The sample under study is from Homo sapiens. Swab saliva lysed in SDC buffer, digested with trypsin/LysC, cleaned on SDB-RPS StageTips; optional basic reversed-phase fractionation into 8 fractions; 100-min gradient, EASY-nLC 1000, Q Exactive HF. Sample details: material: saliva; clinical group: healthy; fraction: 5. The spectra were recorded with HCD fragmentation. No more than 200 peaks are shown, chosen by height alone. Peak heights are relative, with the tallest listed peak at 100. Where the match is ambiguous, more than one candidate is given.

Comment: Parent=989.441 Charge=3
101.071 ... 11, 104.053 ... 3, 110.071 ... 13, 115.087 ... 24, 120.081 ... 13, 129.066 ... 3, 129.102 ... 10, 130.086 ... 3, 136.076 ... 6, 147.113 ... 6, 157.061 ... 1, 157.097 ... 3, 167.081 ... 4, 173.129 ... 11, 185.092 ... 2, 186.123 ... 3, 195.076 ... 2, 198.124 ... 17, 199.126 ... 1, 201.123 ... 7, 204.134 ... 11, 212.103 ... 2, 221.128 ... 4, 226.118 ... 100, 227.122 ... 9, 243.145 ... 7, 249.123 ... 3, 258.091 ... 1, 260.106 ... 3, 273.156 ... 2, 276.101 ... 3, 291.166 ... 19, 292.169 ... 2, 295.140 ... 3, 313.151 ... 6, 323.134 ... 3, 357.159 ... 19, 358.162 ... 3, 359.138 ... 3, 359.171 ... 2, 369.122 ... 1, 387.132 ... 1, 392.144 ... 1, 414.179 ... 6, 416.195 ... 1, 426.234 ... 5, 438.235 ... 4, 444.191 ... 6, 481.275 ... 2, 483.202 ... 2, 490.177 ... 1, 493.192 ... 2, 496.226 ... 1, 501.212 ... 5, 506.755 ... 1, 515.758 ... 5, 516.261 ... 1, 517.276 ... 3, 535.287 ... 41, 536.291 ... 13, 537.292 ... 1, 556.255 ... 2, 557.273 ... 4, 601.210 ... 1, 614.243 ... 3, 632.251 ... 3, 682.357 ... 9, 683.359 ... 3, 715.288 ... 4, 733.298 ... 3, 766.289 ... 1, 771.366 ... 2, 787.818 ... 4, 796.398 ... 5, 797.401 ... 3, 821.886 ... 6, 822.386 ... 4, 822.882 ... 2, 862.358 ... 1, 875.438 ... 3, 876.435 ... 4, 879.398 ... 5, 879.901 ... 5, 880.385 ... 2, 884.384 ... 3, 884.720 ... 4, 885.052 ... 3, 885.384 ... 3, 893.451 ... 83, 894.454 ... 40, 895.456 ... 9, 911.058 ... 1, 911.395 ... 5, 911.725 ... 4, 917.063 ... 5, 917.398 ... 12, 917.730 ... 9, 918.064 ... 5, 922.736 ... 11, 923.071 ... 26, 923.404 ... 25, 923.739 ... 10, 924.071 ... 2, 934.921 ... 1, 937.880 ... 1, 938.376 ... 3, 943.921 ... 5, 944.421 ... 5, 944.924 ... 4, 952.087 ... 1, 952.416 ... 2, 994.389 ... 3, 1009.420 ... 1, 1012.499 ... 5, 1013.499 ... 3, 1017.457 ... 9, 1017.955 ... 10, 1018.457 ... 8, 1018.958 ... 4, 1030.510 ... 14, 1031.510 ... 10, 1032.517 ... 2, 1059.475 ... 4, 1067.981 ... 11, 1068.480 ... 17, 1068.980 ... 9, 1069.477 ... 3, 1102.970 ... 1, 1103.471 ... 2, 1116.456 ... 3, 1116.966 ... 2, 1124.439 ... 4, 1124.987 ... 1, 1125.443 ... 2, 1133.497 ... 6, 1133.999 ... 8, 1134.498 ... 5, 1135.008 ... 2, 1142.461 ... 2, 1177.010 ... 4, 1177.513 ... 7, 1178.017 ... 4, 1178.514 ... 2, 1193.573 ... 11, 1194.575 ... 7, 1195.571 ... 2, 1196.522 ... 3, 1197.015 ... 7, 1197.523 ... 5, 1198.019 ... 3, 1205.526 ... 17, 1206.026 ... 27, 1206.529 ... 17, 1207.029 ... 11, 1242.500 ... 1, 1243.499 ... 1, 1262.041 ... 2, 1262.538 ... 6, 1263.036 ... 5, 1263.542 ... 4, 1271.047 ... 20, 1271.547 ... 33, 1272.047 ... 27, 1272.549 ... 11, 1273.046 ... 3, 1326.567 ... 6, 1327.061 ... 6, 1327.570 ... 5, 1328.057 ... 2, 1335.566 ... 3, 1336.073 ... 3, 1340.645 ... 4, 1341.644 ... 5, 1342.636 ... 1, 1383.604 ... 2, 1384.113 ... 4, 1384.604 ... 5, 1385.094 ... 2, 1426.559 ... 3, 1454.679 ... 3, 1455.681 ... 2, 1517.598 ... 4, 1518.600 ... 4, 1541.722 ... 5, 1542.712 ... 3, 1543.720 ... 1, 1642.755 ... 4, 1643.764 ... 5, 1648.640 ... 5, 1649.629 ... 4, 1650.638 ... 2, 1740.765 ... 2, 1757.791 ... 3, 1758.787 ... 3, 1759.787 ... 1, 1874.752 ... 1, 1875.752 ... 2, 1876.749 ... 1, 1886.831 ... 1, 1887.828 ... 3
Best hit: ISPQMGSMTFEDTSNFYHPNFPFSGK (0.99)
Calculated mass: 2965.3051 Da
Explained intensity: 84%
Bonds covered: 23 of 25
Protein: Alpha-2-macroglobulin-like protein 1 (A2ML1, A8K2U0)
Location: 335-360
Organism: Homo sapiens
Precursor neutral mass: 2965.301 Da
Order not shown by the fragments: I1-S2, P3-Q4
Matched peaks: 147.11 y1, 204.13 y2, 291.17 y3, 438.24 y4, 535.29 y5, 682.36 y6, 796.40 y7, 893.45 y8, 1030.51 y9, 515.76 y9^2+, 1193.57 y10, 1340.65 y11, 1454.68 y12, 1541.72 y13, 771.37 y13^2+, 1642.76 y14, 821.89 y14^2+, 1757.79 y15, 879.40 y15^2+, 1886.83 y16, 943.92 y16^2+, 1017.46 y17^2+, 1067.98 y18^2+, 1133.50 y19^2+, 1177.01 y20^2+, 1205.53 y21^2+, 1271.05 y22^2+, 1383.60 y24^2+, 922.74 y24^3+, 201.12 b2, 426.23 b4, 557.27 b5, 129.10 y1-H2O, 130.09 y1-NH3, 186.12 y2-H2O, 273.16 y3-H2O, 517.28 y5-H2O, 875.44 y8-H2O, 1012.50 y9-H2O, 506.76 y9-H2O^2+, 1740.77 y15-NH3, 934.92 y16-H2O^2+, 1059.48 y18-NH3^2+, 1124.99 y19-NH3^2+, 1196.52 y21-H2O^2+, 1197.02 y21-NH3^2+, 1262.04 y22-H2O^2+, 1262.54 y22-NH3^2+, 1326.57 y23-NH3^2+, 173.13 a2, 157.10 internal SP-CO, 167.08 internal SP-H2O, 185.09 internal SP, 198.12 internal PQ-CO, 212.10 internal PN, 221.13 internal TF-CO, 226.12 internal PQ, 249.12 internal TF, 258.09 internal MGS-H2O, 260.11 internal QM, 276.10 internal MGS, 295.14 internal SPQ-H2O, 313.15 internal SPQ, 357.16 internal PQM, 359.17 internal PNF, 392.14 internal FED, 414.18 internal PQMG, 444.19 internal SPQM, 493.19 internal TFED, 496.23 internal HPNF, 501.21 internal PQMGS, 632.25 internal PQMGSM, 101.07 Imm-Q, 104.05 Imm-M, 110.07 Imm-H, 120.08 Imm-F, 136.08 Imm-Y, 199.13 internal PQ-CO iso1, 227.12 internal PQ iso1, 292.17 y3 iso1, 358.16 internal PQM iso1, 516.26 y9^2+ iso1, 536.29 y5 iso1, 537.29 y5 iso2, 683.36 y6 iso1, 797.40 y7 iso1, 822.39 y14^2+ iso1, 822.88 y14^2+ iso2, 879.90 y15^2+ iso1, 894.45 y8 iso1, 895.46 y8 iso2, 923.07 y24^3+ iso1, 923.40 y24^3+ iso2, 923.74 y24^3+ iso3, 944.42 y16^2+ iso1, 944.92 y16^2+ iso2, 1013.50 y9-H2O iso1, 1017.96 y17^2+ iso1, 1018.46 y17^2+ iso2, 1018.96 y17^2+ iso3, 1031.51 y9 iso1, 1032.52 y9 iso2, 1068.48 y18^2+ iso1, 1068.98 y18^2+ iso2, 1069.48 y18^2+ iso3, 1134.00 y19^2+ iso1, 1134.50 y19^2+ iso2, 1135.01 y19^2+ iso3, 1177.51 y20^2+ iso1, 1178.02 y20^2+ iso2, 1178.51 y20^2+ iso3, 1194.58 y10 iso1, 1195.57 y10 iso2, 1197.52 y21-NH3^2+ iso1, 1198.02 y21-NH3^2+ iso2, 1206.03 y21^2+ iso1, 1206.53 y21^2+ iso2, 1207.03 y21^2+ iso3, 1263.04 y22-NH3^2+ iso1, 1263.54 y22-NH3^2+ iso2, 1271.55 y22^2+ iso1, 1272.05 y22^2+ iso2, 1272.55 y22^2+ iso3, 1327.06 y23-NH3^2+ iso1, 1327.57 y23-NH3^2+ iso2, 1341.64 y11 iso1, 1342.64 y11 iso2, 1384.11 y24^2+ iso1, 1384.60 y24^2+ iso2, 1385.09 y24^2+ iso3, 1455.68 y12 iso1, 1643.76 y14 iso1, 1758.79 y15 iso1, 1759.79 y15 iso2, 1887.83 y16 iso1